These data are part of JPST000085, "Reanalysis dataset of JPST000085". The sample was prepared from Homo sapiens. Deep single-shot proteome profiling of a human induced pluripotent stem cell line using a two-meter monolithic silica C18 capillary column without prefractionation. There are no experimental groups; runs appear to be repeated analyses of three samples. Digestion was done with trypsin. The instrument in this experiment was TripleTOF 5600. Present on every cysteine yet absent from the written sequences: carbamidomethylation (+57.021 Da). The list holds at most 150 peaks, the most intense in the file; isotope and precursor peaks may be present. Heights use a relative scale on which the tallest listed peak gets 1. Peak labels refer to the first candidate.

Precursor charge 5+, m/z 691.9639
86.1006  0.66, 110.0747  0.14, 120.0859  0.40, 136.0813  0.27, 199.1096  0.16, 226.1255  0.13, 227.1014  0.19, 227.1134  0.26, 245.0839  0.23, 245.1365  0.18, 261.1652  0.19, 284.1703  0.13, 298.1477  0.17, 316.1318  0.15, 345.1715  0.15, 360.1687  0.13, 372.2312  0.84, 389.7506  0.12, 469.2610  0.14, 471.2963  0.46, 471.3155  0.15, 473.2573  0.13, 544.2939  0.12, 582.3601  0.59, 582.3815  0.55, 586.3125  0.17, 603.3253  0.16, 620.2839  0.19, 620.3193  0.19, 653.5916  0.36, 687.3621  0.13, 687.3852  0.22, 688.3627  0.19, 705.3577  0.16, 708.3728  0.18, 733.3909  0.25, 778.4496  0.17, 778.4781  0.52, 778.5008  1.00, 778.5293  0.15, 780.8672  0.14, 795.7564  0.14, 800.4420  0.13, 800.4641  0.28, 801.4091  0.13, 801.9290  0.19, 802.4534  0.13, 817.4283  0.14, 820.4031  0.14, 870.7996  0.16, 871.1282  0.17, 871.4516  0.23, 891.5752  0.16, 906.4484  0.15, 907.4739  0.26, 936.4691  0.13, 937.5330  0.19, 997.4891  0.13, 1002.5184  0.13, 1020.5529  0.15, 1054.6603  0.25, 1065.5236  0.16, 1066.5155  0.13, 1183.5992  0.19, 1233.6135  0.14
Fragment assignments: y5+ (471.2963), y7+ (687.3621), y8+ (800.4420), y9+ (937.5330), y9++ (469.2610), y24+++ (870.7996), b6+ (586.3125), y22-H2O++ (1183.5992), parent-H2O^5 (688.3627), H immonium (110.0747), y24+++ M+1 (871.1282)
Putative peptide: LGACLAFLPEAFDFIARDPAETLHLSEPLGGK
How sure: low
Observed mass: 3454.783 Da